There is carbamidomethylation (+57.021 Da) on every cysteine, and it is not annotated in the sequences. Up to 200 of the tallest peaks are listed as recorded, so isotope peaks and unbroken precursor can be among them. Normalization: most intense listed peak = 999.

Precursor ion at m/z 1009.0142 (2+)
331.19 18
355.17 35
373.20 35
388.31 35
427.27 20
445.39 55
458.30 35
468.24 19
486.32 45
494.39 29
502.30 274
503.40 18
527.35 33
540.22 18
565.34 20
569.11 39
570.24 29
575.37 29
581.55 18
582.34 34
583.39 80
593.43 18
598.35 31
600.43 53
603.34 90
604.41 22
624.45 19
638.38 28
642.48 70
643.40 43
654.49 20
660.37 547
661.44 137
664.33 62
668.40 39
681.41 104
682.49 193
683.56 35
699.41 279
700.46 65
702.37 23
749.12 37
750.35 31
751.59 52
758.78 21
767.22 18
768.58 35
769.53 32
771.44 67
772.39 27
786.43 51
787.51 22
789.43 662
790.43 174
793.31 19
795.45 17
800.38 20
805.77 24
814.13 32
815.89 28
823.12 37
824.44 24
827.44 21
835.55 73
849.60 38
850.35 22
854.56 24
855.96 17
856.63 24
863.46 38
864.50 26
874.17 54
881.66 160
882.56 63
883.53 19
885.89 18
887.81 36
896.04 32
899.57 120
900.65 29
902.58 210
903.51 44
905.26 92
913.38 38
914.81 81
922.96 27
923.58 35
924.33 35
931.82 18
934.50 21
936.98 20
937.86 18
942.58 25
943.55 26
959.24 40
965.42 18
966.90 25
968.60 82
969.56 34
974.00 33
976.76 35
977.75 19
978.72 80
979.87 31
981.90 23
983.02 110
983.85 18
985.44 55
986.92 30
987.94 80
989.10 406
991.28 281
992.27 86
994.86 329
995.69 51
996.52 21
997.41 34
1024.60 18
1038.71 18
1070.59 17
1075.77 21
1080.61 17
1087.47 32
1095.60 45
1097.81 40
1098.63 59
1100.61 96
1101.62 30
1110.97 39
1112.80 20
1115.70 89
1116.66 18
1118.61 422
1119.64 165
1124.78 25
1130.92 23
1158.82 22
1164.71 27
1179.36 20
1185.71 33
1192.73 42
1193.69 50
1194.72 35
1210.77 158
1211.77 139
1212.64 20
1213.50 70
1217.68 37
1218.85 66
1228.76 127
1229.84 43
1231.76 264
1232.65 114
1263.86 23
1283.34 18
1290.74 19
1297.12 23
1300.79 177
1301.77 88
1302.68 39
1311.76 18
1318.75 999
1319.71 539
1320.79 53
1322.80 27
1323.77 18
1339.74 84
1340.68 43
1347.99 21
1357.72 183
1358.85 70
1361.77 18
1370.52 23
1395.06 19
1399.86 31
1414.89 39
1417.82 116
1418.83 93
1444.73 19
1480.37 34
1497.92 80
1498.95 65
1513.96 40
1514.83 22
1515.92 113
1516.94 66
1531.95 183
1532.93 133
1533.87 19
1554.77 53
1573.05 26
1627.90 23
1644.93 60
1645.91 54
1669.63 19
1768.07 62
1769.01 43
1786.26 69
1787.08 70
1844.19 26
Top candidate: TAAELNVSLDTIEGTGGGVGR
How sure: 0.99
Modified residues: none
Chemical formula: C83H141N25O33
Precursor error: +0.7 ppm
Share of listed intensity explained: 60%
Cleavages seen: 13 of 20
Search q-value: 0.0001
From protein: Dihydrolipoamide acetyltransferase component of pyruvate dehydrogenase complex (Tb10.6k15.3080, Q38AK7)
Protein positions: 157-177
Order taken from the database: T1-E4, D10-T11, G18-R21
Fragment ions:
- y14, 1318.75
- y9, 789.43
- y8, 660.37
- y14 M+1, 1319.71
- y12, 1118.61
- b7, 699.41
- y6, 502.30
- y13, 1231.76
- y10, 902.58
- b7-NH3, 682.49
- y16, 1531.95
- b13, 1357.72
- y14-H2O, 1300.79
- y9 M+1, 790.43
- y12 M+1, 1119.64
- b9-H2O, 881.66
- b12-H2O, 1210.77
- b12-H2O M+1, 1211.77
- y8 M+1, 661.44
- y16 M+1, 1532.93
- b12, 1228.76
- b9, 899.57
- y15, 1417.82
- y13 M+1, 1232.65
- b15, 1515.92
- b7-H2O, 681.41
- y12-H2O, 1100.61
- y15 M+1, 1418.83
- y7, 603.34
- b11, 1115.70
- y14-H2O M+1, 1301.77
- b13-H2O, 1339.74
- b6-NH3, 583.39
- b13 M+1, 1358.85
- y9-H2O, 771.44
- b15 M+1, 1516.94
- b7 M+1, 700.46
- y17, 1644.93
- b11-NH3, 1098.63
- y5, 445.39
- y17 M+1, 1645.91
- b16-H2O, 1554.77
- b6, 600.43
- b8, 786.43
- b5, 486.32
- y10 M+1, 903.51
- b12 M+1, 1229.84
- b14, 1414.89
- b4-H2O, 355.17
- y4, 388.31
- a5, 458.30
- b7-NH3 M+1, 683.56
- b4, 373.20
- b6-H2O, 582.34
- y15-H2O, 1399.86
- b9 M+1, 900.65
- y17-NH3, 1627.90
- y7 M+1, 604.41
- b8 M+1, 787.51
- b11 M+1, 1116.66
- y6 M+1, 503.40

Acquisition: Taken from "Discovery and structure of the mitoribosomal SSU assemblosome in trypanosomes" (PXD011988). Sample species: Trypanosoma brucei brucei TREU927. Reduction (TCEP), alkylation (iodoacetamide), Lys-C and trypsin digestion, Sep-Pak tC18 cleanup; LC-MS/MS on LTQ Orbitrap Elite, 120,000 resolution MS1, ion trap fragmentation. Sample details: strain: TREU927; material: affinity-purified mitoribosomal small subunit assembly intermediate. The peptides result from digestion with trypsin. MS used: LTQ Orbitrap Elite. Fragment m/z values are accurate only to about 0.5.